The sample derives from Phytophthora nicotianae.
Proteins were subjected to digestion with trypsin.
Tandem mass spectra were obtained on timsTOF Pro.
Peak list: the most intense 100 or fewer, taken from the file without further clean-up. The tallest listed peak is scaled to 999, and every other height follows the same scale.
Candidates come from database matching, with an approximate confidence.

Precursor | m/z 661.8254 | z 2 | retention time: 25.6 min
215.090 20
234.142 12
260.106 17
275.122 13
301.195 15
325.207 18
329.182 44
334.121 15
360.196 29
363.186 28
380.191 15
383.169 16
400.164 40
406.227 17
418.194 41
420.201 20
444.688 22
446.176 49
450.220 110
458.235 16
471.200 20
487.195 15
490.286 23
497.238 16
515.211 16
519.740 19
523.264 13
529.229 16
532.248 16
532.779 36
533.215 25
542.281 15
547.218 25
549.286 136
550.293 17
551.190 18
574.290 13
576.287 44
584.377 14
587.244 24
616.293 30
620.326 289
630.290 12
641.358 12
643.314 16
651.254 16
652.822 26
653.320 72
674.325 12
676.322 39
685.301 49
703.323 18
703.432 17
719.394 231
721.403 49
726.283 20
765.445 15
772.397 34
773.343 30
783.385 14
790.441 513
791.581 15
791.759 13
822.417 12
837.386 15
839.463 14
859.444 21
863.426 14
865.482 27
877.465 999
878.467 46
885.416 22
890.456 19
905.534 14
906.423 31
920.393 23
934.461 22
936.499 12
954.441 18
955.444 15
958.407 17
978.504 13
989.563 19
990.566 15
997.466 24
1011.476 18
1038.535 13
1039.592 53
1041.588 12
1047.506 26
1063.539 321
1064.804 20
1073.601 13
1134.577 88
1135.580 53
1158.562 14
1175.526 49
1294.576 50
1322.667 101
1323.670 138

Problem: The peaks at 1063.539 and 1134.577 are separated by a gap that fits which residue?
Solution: Gap 71.038: alanine (A), residue mass 71.037.

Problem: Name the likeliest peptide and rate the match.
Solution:
  GMAWSAVAVSESK | 99%

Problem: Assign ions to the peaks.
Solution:
| m/z | ion |
|---|---|
| 234.142 | y2 |
| 260.106 | b3 |
| 329.182 | int SAVA |
| 360.196 | y7++ |
| 363.186 | y3 |
| 450.220 | y4 |
| 515.211 | b5-H2O |
| 523.264 | y10-H2O++ |
| 533.215 | b5 |
| 549.286 | y5 |
| 550.293 | y5 isotope |
| 620.326 | y6 |
| 652.822 | parent-H2O++ |
| 653.320 | parent-NH3++ |
| 685.301 | b7-H2O |
| 703.323 | b7 |
| 719.394 | y7 |
| 790.441 | y8 |
| 859.444 | y9-H2O |
| 877.465 | y9 |
| 878.467 | y9 isotope |
| 1063.539 | y10 |
| 1134.577 | y11 |
| 1135.580 | y11 isotope |

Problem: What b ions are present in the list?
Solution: b3, b5 and b7.

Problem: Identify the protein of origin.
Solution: Uncharacterized protein (AM587_10004340, A0A0W8CW84), residues 2789 to 2801; it is shared, with other genes numbering 4.

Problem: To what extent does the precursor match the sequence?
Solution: Error in ppm: +2.0 (calculated m/z 661.8241).